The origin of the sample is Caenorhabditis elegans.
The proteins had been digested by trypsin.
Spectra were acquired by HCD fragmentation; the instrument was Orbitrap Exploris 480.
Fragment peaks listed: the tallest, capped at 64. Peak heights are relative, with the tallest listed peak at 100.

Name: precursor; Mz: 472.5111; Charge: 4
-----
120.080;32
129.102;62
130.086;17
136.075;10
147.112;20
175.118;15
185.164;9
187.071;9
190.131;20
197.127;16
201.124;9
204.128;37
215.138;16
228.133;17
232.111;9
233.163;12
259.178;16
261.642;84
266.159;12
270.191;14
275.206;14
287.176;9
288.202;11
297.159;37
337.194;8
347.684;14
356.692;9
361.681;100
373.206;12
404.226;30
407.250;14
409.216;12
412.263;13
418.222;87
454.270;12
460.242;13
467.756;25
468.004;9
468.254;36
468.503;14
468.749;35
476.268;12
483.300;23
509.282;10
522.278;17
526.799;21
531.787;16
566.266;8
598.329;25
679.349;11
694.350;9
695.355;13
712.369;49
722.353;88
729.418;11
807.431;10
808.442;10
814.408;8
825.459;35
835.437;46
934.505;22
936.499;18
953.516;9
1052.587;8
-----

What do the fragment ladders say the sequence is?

The precursor appears at m/z 472.5111 with charge 4+; its neutral mass is 1886.015 Da.

The y-ion series, read from the C-terminus, with a start of 19.018 (water plus a proton):
y1 147.112: +128.094 = K
y2 275.206: +128.094 = K
y3 412.263: +137.057 = H
y4 483.300: +71.037 = A
y5 598.329: +115.029 = D
y6 712.369: +114.040 = N
y7 825.459: +113.090 = L/I
y8 953.516: +128.057 = Q
y9 1052.587: +99.071 = V
From: last y ion; to: whole peptide (MH+); difference: 834.44 = a stretch that the mass alone does not identify

b ladder as read from the N-terminus, with a proton (1.007) as the base:
b2 270.191: +269.184 = a gap that fits L/I + R (order open)
b3 407.250: +137.059 = H
b4 522.278: +115.028 = D
b6 722.353: +200.075 = a gap that fits A + E (order open)
b7 835.437: +113.084 = L/I
b8 934.505: +99.068 = V

From these steps alone: [269.184]HD[200.075]LVQLNDAHKK. L is written for L/I.

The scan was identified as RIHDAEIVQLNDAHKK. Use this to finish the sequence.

Gap 269.184 -> RI (269.185)
Gap 200.075 -> AE (200.080)
The whole peptide comes to 1886.012 Da, against 1886.015 measured.

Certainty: 99%
Matched peaks:
y1-H2O 129.10
y1-NH3 130.09
y1 147.11
internal DA 187.07
b3^2 204.13
internal VQ 228.13
b4^2 261.64
internal HK 266.16
b2 270.19
y2 275.21
b5^2 297.16
internal AHK 337.19
y6-H2O^2 347.68
y6^2 356.69
b6^2 361.68
y7-H2O^2 404.23
b3 407.25
b7-H2O^2 409.22
y3 412.26
b7^2 418.22
b8^2 467.76
prec-H2O^4 468.00
prec-NH3^4 468.25
prec-NH3^4 iso1 468.50
y8-NH3^2 468.75
y4 483.30
b4 522.28
y9^2 526.80
b9^2 531.79
y5 598.33
y6 712.37
b6 722.35
y7 825.46
b7 835.44
b8 934.51
y8 953.52
y9 1052.59